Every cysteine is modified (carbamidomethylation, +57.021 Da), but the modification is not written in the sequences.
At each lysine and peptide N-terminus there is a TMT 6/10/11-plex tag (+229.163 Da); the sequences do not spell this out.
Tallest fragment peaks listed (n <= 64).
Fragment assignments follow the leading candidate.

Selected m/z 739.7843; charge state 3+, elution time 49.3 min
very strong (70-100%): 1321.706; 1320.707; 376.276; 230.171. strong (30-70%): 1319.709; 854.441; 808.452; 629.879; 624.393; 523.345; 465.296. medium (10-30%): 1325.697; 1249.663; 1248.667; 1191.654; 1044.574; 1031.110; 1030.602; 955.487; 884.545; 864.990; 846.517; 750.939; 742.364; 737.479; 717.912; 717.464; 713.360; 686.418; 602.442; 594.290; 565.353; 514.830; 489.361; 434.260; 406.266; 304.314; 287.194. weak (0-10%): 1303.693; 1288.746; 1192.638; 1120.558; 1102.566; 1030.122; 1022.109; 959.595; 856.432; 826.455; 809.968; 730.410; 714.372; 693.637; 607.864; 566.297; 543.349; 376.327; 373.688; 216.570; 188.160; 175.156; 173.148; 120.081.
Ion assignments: y(1) (376.28) | y(2) (489.36) | y(3) (602.44) | y(4) (717.46) | y(5) (846.52) | y(6) (959.60) | y(9) (1288.75) | b(4)(2+) (465.30) | b(5)(2+) (514.83) | b(6)(2+) (565.35) | b(7)(2+) (629.88) | b(8)(2+) (686.42) | b(9)(2+) (750.94) | b(10)(2+) (808.45) | b(11)(2+) (864.99) | tag ion (230.17)
Peptide: IKNDVTELEDLIK
Confidence: 0.99
Formula: C91[13C]12H176N19[15N]3O30
Mass error: +3.4 ppm
Intensity explained: 39%
Bond coverage: 9 of 12
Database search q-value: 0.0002
Observed mass: 2216.331 Da
Further peaks fit a co-eluting peptide: GFCFITFK, 2+, precursor 739.42. Ions: b(2) (434.26) | y(2) (523.35) | b(3) (594.29) | y(3) (624.39) | y(4) (737.48) | b(5) (854.44) | y(5) (884.55) | b(6) (955.49) | y(6) (1044.57) | b(7) (1102.57)

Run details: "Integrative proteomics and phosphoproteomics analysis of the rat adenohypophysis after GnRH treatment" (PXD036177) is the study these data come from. The specimen is from Rattus norvegicus. The sample: material: adenohypophysis; multiplexed conditions: negative control and GnRH (gonadorelin) treated. The sample was digested using trypsin. These are HCD spectra acquired on Q Exactive HF.